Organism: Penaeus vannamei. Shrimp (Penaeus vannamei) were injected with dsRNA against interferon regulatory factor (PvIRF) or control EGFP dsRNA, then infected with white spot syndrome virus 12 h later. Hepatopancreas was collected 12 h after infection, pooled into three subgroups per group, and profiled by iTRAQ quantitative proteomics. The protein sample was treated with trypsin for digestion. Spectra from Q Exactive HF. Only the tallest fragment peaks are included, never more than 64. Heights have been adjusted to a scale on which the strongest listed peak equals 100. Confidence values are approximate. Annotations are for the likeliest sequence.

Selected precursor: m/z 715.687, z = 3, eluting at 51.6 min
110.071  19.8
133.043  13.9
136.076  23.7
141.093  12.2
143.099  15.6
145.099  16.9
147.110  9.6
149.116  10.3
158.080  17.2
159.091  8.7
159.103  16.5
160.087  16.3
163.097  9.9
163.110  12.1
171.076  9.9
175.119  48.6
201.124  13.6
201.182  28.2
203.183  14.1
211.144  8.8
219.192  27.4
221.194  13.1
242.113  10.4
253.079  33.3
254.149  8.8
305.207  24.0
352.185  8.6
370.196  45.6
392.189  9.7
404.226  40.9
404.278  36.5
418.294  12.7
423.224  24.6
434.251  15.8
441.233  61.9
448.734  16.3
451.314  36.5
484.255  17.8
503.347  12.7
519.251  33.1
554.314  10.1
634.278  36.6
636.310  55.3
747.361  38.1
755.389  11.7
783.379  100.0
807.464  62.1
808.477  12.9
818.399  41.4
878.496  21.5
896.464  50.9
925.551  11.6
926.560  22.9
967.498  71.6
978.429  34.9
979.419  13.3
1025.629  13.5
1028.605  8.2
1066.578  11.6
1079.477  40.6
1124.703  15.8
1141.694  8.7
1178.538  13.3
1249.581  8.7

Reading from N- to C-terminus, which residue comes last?
The residue is arginine (R).

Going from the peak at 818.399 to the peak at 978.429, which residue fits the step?
Between the peaks lies a gap of 160.030, matching cysteine (C) with carbamidomethylation, for which the residue mass is 160.031.

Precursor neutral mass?
The calculation (m/z − 1.00728) × 3 returns 2144.039 Da.

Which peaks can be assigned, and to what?
| m/z | ion |
|---|---|
| 175.119 | y1 |
| 404.226 | y3 |
| 519.251 | y4 |
| 634.278 | y5 |
| 747.361 | y6 |
| 818.399 | y7 |
| 978.429 | y8 |
| 1079.477 | y9 |
| 1178.538 | y10 |
| 1249.581 | y11 |
| 434.251 | b1 |
| 636.310 | b3 |
| 783.379 | b4 |
| 896.464 | b5 |
| 967.498 | b6 |
| 1066.578 | b7 |
| 755.389 | a4 |
| 201.124 | int(VT) |
| 133.043 | Imm-C(cam) |

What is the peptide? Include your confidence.
(itraq8)-ESDFIAVTC(cam)ALN(deam)DQTR (confident, 99%)

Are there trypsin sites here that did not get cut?
The peptide contains none.

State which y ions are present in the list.
y1, y3, y4, y5, y6, y7, y8, y9, y10 and y11.